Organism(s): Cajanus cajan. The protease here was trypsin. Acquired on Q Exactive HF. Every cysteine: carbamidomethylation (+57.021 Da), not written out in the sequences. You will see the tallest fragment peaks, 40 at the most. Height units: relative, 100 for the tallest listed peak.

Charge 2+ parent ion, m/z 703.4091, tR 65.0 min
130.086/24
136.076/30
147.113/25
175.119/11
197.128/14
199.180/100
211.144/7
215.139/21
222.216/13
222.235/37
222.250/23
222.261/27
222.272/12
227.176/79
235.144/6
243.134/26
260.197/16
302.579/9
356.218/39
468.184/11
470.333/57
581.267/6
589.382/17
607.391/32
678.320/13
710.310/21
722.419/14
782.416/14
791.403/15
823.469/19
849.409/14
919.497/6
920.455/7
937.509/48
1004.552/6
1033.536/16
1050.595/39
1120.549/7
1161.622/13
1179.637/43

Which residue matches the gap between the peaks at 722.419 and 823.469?
gap=101.050; residue=threonine (T); residue mass=101.048

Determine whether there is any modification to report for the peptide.
No, nothing to report.

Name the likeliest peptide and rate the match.
ILEINTDHPIIK [0.99]

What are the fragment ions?
130.086 -> y1-NH3+; 147.113 -> y1+; 199.180 -> a2+; 211.144 -> internal PI; 215.139 -> internal LE-CO; 227.176 -> b2+; 243.134 -> internal LE; 260.197 -> y2+; 356.218 -> b3+; 468.184 -> internal NTDH; 470.333 -> y4+; 607.391 -> y5+; 722.419 -> y6+; 823.469 -> y7+; 919.497 -> y8-H2O+; 937.509 -> y8+; 1033.536 -> b9+; 1050.595 -> y9+; 1161.622 -> y10-H2O+; 1179.637 -> y10+

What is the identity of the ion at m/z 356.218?
The signal at m/z 356.218 is annotated b3+: the first 3 residues (ILE), charge 1+.

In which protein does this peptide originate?
Endoplasmin isogeny (KK1_033479, A0A151RR65), residues 680 to 691.